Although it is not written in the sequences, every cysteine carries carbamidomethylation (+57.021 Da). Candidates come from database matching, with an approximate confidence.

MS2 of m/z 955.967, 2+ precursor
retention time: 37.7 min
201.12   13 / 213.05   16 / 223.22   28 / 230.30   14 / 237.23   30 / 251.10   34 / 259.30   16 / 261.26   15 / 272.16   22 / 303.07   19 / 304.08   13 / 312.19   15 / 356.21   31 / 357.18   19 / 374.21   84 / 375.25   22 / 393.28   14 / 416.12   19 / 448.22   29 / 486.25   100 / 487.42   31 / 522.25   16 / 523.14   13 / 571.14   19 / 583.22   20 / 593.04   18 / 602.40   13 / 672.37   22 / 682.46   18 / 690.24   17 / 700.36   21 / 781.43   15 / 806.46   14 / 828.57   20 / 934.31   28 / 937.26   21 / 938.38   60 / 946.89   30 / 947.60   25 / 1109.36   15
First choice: WIRDEFASSEIETATR
Est. probability: 90%
Other possibilities: -
Formula: C83H127N23O29 | Monoisotopic mass: 1909.9170 Da | Explained intensity: 19% | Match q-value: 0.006 | Source protein: Gluconokinase (gntK, P12011) | Position in protein: 305-320
Fragment ions:
201.12   13 (?) / 213.05   16 (?) / 223.22   28 (?) / 230.30   14 (?) / 237.23   30 (?) / 251.10   34 (?) / 259.30   16 (?) / 261.26   15 (?) / 272.16   22 (a2) / 303.07   19 (?) / 304.08   13 (?) / 312.19   15 (?) / 356.21   31 (?) / 357.18   19 (?) / 374.21   84 (?) / 375.25   22 (?) / 393.28   14 (?) / 416.12   19 (?) / 448.22   29 (y4) / 486.25   100 (?) / 487.42   31 (?) / 522.25   16 (?) / 523.14   13 (?) / 571.14   19 (b4) / 583.22   20 (?) / 593.04   18 (?) / 602.40   13 (?) / 672.37   22 (a5 or y6-H2O) / 682.46   18 (b5-H2O) / 690.24   17 (y6) / 700.36   21 (b5) / 781.43   15 (?) / 806.46   14 (y14++) / 828.57   20 (?) / 934.31   28 (?) / 937.26   21 (?) / 938.38   60 (?) / 946.89   30 (precursor-H2O++) / 947.60   25 (?) / 1109.36   15 (?)

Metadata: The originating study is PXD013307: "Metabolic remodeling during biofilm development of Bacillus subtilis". The sample originates from Bacillus subtilis subsp. subtilis NCIB 3610 = ATCC 6051 = DSM 10. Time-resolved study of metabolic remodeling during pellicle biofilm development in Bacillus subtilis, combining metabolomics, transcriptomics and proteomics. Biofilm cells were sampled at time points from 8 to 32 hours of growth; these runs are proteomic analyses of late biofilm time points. Sample details: strain: NCIB 3610; material: pellicle biofilm cells; time: 32 h. Digestion: trypsin. Spectra were acquired by HCD fragmentation. Low-resolution MS/MS; allow 0.5 m/z on fragment masses.